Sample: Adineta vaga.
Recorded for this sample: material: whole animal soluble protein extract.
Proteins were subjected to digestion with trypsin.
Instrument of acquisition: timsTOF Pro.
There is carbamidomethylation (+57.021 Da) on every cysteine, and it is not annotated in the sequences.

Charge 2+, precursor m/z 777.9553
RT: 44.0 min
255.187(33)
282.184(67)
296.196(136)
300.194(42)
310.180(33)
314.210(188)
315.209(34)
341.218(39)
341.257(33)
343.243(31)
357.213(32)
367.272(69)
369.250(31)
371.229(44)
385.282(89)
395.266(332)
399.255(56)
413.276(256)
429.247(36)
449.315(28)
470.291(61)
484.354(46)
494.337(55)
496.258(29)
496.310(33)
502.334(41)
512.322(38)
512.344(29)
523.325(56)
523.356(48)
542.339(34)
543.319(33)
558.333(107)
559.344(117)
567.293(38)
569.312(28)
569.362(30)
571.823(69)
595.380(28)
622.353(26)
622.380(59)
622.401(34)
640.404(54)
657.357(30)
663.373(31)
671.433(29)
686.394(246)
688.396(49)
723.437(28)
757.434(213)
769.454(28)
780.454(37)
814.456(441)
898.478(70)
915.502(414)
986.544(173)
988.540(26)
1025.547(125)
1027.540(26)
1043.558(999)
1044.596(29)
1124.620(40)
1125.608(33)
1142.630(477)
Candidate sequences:
* LVTVVGATGAQGGAVVR (very high, 99%)
Formula: C67H119N21O21 | Share of listed intensity explained: 78% | Bonds covered: 9 of 16 | Neutral mass: 1553.896 Da
Peak labels: 282.184 (internal VTV-H2O) | 296.196 (b3-H2O) | 300.194 (internal VTV) | 314.210 (b3) | 357.213 (internal TVVG) | 385.282 (a4) | 395.266 (b4-H2O) | 413.276 (b4) | 494.337 (b5-H2O) | 512.344 (b5) | 558.333 (y6) | 569.362 (b6) | 571.823 (y13^2) | 622.401 (b7-H2O) | 640.404 (b7) | 663.373 (y15-NH3^2) | 686.394 (y7) | 723.437 (b8-H2O) | 757.434 (y8) | 780.454 (b9-H2O) | 814.456 (y9) | 898.478 (y10-NH3) | 915.502 (y10) | 986.544 (y11) | 1025.547 (y12-H2O) | 1043.558 (y12) | 1124.620 (y13-H2O) | 1125.608 (y13-NH3) | 1142.630 (y13)